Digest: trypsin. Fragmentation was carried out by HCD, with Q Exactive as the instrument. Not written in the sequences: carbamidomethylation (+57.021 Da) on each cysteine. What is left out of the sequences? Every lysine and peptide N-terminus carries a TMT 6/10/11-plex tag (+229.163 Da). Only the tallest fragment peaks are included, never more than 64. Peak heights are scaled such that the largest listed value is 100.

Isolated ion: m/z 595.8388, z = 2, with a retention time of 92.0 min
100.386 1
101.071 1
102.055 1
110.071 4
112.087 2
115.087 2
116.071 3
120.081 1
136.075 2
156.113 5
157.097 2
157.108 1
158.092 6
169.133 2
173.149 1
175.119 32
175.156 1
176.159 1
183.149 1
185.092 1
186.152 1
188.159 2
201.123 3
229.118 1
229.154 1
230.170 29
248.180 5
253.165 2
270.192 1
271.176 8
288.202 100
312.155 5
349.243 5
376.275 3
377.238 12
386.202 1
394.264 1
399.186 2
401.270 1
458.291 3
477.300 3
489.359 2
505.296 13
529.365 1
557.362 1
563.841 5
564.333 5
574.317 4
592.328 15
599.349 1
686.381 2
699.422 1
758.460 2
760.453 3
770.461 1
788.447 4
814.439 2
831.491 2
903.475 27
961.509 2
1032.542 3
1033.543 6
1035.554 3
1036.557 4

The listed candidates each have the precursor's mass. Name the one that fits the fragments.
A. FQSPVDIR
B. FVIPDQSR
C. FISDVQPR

Choice A (FQSPVDIR). The counts of b and y ions that match are 10 for A, 3 for B and 3 for C.

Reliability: near certain, 99%
Fragment matches:
175.119: y(1)
288.202: y(2)
599.349: y(5)
686.381: y(6)
814.439: y(7)
377.238: b(1)
505.296: b(2)
592.328: b(3)
788.447: b(5)
903.475: b(6)
157.108: y(1)-H2O
158.092: y(1)-NH3
270.192: y(2)-H2O
271.176: y(2)-NH3
386.202: y(3)-NH3
574.317: b(3)-H2O
349.243: a(1)
477.300: a(2)
564.333: a(3)
760.453: a(5)
157.097: int SP-CO
185.092: int SP
201.123: int DI-CO
229.118: int DI
312.155: int PVD
399.186: int SPVD
101.071: imm. Q
112.087: imm. R-NH3
120.081: imm. F
230.170: intact tag